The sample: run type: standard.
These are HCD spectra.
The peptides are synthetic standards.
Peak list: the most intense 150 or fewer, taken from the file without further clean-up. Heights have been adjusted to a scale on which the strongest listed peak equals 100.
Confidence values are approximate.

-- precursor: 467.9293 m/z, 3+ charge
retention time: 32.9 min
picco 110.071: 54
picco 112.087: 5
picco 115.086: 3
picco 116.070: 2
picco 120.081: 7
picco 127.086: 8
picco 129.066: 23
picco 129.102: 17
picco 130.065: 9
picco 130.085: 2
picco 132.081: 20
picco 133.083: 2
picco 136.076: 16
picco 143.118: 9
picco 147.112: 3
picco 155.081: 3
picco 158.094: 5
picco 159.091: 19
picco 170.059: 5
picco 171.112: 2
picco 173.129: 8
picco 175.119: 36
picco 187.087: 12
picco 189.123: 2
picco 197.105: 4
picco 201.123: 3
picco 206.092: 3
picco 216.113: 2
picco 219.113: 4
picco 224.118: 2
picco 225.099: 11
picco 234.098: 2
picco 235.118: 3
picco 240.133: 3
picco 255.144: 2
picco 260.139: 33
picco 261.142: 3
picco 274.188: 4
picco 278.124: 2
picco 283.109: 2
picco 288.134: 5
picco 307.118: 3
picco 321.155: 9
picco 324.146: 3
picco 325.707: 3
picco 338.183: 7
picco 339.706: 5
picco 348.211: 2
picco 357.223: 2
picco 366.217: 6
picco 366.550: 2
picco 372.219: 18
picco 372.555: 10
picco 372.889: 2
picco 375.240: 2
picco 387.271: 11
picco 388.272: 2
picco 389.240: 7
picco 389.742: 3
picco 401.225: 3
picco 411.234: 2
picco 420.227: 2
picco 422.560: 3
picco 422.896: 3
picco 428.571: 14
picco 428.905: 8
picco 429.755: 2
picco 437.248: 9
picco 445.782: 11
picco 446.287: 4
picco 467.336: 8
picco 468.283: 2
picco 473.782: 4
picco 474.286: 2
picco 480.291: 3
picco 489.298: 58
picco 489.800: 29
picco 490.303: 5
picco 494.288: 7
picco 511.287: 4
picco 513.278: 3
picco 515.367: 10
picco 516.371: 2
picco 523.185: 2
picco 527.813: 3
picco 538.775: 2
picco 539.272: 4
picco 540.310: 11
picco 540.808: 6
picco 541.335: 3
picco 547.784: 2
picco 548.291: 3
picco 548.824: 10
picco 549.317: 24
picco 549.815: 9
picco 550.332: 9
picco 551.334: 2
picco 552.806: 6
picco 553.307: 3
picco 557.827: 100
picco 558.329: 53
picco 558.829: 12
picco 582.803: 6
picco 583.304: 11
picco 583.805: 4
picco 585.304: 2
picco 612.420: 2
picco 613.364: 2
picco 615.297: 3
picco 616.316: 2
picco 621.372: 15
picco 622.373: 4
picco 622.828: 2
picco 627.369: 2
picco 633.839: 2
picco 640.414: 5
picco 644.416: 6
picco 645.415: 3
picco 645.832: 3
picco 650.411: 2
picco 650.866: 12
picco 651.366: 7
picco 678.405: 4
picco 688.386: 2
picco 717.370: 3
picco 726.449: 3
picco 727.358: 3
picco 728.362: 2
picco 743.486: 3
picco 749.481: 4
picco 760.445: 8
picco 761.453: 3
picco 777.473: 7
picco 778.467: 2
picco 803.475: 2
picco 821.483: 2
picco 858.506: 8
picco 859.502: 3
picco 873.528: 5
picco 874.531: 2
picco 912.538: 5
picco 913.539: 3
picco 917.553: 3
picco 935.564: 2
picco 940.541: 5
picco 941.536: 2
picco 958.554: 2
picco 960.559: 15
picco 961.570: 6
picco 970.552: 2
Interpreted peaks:
mz,ion
175.119,y1
338.183,y2
437.248,y3
550.332,y4
621.372,y5
777.473,y6
389.240,y6²⁺
445.782,y7²⁺
489.298,y8²⁺
557.827,y9²⁺
372.219,y9³⁺
650.866,y10²⁺
288.134,b2
158.094,y1-NH3
321.155,y2-NH3
420.227,y3-NH3
760.445,y6-NH3
873.528,y7-NH3
960.559,y8-NH3
480.291,y8-H2O²⁺
548.824,y9-H2O²⁺
549.317,y9-NH3²⁺
260.139,a2
173.129,internal-SL-CO
201.123,internal-SL
225.099,internal-HS
324.146,internal-WH
357.223,internal-SLR
110.071,immonium H
112.087,immonium R-NH3
136.076,immonium Y
159.091,immonium W
261.142,a2+i
372.555,y9³⁺+i
372.889,y9³⁺+2i
389.742,y6²⁺+i
446.287,y7²⁺+i
489.800,y8²⁺+i
490.303,y8²⁺+2i
549.815,y9-NH3²⁺+i
551.334,y4+i
558.329,y9²⁺+i
558.829,y9²⁺+2i
622.373,y5+i
651.366,y10²⁺+i
761.453,y6-NH3+i
874.531,y7-NH3+i
961.570,y8-NH3+i
Rank 1: TWHSLRALVYR (almost certain, 99%)
Formula: C65H100N20O15; Theoretical neutral mass: 1400.7677 Da; Neutral mass: 1400.766 Da; Order not shown by the fragments: none